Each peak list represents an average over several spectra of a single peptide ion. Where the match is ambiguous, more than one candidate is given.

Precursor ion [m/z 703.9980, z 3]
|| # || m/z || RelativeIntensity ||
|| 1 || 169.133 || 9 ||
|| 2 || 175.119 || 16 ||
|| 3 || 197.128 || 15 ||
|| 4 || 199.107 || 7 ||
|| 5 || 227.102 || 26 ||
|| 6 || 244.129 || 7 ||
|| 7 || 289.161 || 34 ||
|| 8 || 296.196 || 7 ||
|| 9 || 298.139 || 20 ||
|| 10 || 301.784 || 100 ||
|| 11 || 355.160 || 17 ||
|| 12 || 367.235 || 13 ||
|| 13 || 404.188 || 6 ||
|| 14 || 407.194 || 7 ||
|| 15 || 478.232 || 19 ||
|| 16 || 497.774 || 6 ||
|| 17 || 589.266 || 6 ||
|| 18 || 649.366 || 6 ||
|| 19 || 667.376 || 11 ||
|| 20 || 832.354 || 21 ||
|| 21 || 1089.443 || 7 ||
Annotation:
289.161 y2
227.102 PE internal
832.354 y7
298.139 APE internal
355.160 PEQ internal
175.119 y1
197.128 b2
367.235 b4
667.376 b7
169.133 a2
296.196 b3
199.107 PE-CO internal
649.366 b7-H2O
589.266 y5
404.188 y3
Candidate: PVVAQTAPEQQEENNADNR
Confidence: 99%
Mods: none
Chemical formula: C85H136N28O35
Cleavages seen: 9 of 18
Source protein: Ribonuclease E (rne, P21513)
Protein's organism: Escherichia coli
Residues whose order the peaks leave open: P1-V2, Q5-A7, P8-E12, E13-N14, N15-A16

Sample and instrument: The sample derives from Escherichia coli. Fragmentation technique: HCD.